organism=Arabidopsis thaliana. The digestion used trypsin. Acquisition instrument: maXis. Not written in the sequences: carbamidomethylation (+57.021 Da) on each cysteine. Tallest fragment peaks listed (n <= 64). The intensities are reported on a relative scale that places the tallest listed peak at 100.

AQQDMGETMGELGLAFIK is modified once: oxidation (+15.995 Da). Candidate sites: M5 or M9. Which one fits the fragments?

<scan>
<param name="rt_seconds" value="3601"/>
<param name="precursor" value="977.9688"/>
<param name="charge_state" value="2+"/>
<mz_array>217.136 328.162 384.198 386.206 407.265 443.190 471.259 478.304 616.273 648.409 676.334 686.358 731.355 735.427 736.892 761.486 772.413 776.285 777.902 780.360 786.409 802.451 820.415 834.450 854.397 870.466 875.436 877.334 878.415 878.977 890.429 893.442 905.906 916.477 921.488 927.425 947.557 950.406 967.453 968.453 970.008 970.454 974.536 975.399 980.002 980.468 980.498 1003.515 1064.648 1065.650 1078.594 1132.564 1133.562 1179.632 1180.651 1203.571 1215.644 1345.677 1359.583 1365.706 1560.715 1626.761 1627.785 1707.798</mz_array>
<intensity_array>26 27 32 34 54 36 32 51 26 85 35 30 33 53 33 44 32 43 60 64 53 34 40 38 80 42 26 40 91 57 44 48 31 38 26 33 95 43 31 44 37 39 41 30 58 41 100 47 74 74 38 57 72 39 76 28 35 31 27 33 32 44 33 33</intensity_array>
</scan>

The ion evidence from b7 at 776.285, b8 at 877.334 and y11 at 1179.632 matches a modified M5 and not a modification on M9. M5 carries the modification: AQQDM[Oxidation]GETMGELGLAFIK.

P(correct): 99%
Peak assignments: y3 at 407.265; y4 at 478.304; y6 at 648.409; y7 at 761.486; y9 at 947.557; y10 at 1078.594; y11 at 1179.632; y13 at 1365.706; y15 at 1627.785; y16(2+) at 878.415; b3 at 328.162; b4 at 443.190; b7 at 776.285; b8 at 877.334